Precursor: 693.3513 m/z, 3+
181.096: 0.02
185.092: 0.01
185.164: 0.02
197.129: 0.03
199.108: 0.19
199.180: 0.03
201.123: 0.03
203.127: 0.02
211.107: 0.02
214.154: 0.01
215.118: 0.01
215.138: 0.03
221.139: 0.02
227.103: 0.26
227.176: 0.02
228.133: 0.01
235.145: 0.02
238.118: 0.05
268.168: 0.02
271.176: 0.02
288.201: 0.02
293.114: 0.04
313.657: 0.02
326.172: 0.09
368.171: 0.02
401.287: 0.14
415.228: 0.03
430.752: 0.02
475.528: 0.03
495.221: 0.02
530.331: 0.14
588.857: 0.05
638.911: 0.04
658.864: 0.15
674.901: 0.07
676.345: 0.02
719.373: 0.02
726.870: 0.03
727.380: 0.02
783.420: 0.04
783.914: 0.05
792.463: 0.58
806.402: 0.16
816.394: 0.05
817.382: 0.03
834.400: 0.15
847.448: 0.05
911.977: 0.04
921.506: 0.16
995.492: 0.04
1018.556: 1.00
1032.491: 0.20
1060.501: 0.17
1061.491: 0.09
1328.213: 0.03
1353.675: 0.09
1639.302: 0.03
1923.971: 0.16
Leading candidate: GPTEQLVSPEPEVYEILR and a sodium ion in place of a proton (+21.982 Da), position not fixed by the fragments
ID confidence: 90%
Precursor neutral mass: 2077.032 Da
Assigned peaks:
181.096: 0.02 internal-PT-H2O
185.092: 0.01 internal-SP
185.164: 0.02 none
197.129: 0.03 none
199.108: 0.19 internal-PT
199.180: 0.03 internal-IL-CO
201.123: 0.03 none
203.127: 0.02 none
211.107: 0.02 none
214.154: 0.01 none
215.118: 0.01 none
215.138: 0.03 none
221.139: 0.02 none
227.103: 0.26 internal-PE
227.176: 0.02 internal-IL
228.133: 0.01 a3
235.145: 0.02 none
238.118: 0.05 b3-H2O
268.168: 0.02 none
271.176: 0.02 y2-NH3
288.201: 0.02 y2
293.114: 0.04 internal-YE
313.657: 0.02 none
326.172: 0.09 internal-PEV
368.171: 0.02 none
401.287: 0.14 y3
415.228: 0.03 none
430.752: 0.02 none
475.528: 0.03 none
495.221: 0.02 b5-H2O
530.331: 0.14 y4
588.857: 0.05 none
638.911: 0.04 none
658.864: 0.15 none
674.901: 0.07 none
676.345: 0.02 none
719.373: 0.02 none
726.870: 0.03 y12^2+
727.380: 0.02 none
783.420: 0.04 y13^2+
783.914: 0.05 none
792.463: 0.58 y6
806.402: 0.16 none
816.394: 0.05 none
817.382: 0.03 none
834.400: 0.15 none
847.448: 0.05 y14^2+
911.977: 0.04 y15^2+
921.506: 0.16 y7
995.492: 0.04 none
1018.556: 1.00 y8
1032.491: 0.20 none
1060.501: 0.17 b10
1061.491: 0.09 none
1328.213: 0.03 none
1353.675: 0.09 y11
1639.302: 0.03 none
1923.971: 0.16 y16

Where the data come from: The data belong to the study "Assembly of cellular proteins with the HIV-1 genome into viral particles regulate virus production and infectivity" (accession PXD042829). The sample under study is from Homo sapiens. The sample: strain: SupT1; material: Flag immunoprecipitate from cell lysate. Proteins were cut into peptides with trypsin. Measurements were performed with Q Exactive as the instrument. Fragment m/z values are singly charged equivalents where a charge could be assigned, and as recorded otherwise.